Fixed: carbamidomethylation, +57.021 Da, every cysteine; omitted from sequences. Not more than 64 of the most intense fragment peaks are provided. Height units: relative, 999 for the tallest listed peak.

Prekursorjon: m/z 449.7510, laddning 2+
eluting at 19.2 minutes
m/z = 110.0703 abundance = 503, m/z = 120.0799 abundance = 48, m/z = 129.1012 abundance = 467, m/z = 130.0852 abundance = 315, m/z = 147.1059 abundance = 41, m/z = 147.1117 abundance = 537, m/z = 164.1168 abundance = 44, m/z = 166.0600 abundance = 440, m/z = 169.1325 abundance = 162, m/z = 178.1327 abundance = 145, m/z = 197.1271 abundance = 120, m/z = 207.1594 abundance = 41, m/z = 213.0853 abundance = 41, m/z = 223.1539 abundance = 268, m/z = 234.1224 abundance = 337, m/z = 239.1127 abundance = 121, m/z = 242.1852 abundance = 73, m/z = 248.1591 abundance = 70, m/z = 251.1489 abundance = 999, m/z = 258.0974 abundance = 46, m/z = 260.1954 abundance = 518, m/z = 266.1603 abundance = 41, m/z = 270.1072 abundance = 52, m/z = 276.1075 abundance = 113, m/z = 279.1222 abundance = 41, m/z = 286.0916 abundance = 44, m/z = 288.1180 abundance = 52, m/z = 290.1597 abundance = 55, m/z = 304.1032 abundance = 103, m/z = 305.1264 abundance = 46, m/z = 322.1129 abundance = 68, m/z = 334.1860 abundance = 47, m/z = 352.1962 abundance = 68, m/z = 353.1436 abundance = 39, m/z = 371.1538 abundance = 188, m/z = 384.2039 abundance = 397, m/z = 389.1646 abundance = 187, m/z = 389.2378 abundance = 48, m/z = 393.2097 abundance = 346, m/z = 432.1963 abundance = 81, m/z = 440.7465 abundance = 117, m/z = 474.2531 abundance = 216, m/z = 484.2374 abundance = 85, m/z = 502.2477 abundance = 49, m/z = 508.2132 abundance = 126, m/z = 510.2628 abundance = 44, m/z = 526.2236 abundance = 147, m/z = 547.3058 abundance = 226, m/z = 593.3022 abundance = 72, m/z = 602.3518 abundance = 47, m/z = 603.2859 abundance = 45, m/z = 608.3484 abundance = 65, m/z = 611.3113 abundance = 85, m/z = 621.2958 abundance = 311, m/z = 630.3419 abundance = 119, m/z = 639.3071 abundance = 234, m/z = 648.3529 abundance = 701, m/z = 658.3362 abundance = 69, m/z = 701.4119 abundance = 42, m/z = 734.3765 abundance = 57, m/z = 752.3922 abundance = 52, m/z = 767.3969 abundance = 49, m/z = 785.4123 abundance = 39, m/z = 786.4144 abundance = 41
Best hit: LHTGTEIK
How sure: confident, 99%
Molecular formula: C39H67N11O13
Calculated mass: 897.4920 Da
Taxon: Flavobacterium johnsoniae
Neutral mass: 897.487 Da
Marked peaks: [(110.0703, "imm H"), (129.1012, "y1-H2O+"), (130.0852, "y1-NH3+"), (147.1117, "y1+"), (223.1539, "a2+"), (239.1127, "internal HT"), (242.1852, "y2-H2O+"), (251.1489, "b2+"), (260.1954, "y2+"), (270.1072, "internal GTE-H2O"), (288.1180, "internal GTE"), (334.1860, "b3-H2O+"), (352.1962, "b3+"), (384.2039, "y7-H2O++"), (389.1646, "internal TGTE"), (389.2378, "y3+"), (393.2097, "y7++"), (440.7465, "parent-H2O++"), (510.2628, "b5+"), (547.3058, "y5+"), (611.3113, "a6+"), (621.2958, "b6-H2O+"), (630.3419, "y6-H2O+"), (639.3071, "b6+"), (648.3529, "y6+"), (734.3765, "b7-H2O+"), (752.3922, "b7+"), (767.3969, "y7-H2O+"), (785.4123, "y7+")]

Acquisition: Sample from Flavobacterium johnsoniae UW101. Recorded for this sample: strain: UW101; material: soluble fraction; extract: SDS-PAGE gel bands, trypsin digest. Proteins were digested with trypsin. Measured on Orbitrap Fusion Lumos.